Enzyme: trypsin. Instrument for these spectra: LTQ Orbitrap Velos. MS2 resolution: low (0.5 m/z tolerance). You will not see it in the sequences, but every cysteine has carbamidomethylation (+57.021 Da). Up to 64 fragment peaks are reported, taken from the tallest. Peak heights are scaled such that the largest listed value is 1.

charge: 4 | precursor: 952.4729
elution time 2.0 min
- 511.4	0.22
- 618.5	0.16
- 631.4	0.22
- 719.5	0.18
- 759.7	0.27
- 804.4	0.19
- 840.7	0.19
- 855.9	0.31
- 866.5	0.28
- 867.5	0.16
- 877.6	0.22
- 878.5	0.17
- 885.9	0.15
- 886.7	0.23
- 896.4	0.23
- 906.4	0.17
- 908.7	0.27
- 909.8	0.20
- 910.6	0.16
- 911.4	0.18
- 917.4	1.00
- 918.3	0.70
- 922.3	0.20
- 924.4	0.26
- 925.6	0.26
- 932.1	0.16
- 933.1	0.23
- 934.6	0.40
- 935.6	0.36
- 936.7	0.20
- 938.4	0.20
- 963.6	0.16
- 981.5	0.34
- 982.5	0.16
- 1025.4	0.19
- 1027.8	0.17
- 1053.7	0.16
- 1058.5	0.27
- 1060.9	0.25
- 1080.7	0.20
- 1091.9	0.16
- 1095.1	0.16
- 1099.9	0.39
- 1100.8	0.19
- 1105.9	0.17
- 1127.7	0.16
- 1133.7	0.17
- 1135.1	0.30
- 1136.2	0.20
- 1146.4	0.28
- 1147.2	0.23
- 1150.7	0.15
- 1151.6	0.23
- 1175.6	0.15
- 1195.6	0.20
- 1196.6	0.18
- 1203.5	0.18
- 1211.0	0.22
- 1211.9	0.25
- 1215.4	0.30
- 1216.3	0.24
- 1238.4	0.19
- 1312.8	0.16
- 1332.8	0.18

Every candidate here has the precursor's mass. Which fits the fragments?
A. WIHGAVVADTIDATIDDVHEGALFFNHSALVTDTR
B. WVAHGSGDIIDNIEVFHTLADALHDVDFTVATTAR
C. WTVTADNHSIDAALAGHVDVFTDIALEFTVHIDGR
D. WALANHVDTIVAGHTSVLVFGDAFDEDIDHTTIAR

The answer is B, WVAHGSGDIIDNIEVFHTLADALHDVDFTVATTAR.

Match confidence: confident
Fragment assignments:
- 981.5: y9
- 1215.4: y22++
- 1146.4: b21++
- 866.5: y8
- 908.7: y17++
- 1151.6: b11
- 877.6: b16++
- 1195.6: y11
- 1080.7: y10
- 1238.4: b23++
- 1196.6: y11 isotope
- 719.5: y7
- 1332.8: y12
- 1027.8: y19++
- 618.5: y6
- 867.5: y8 isotope
- 982.5: y9 isotope
- 1150.7: y21++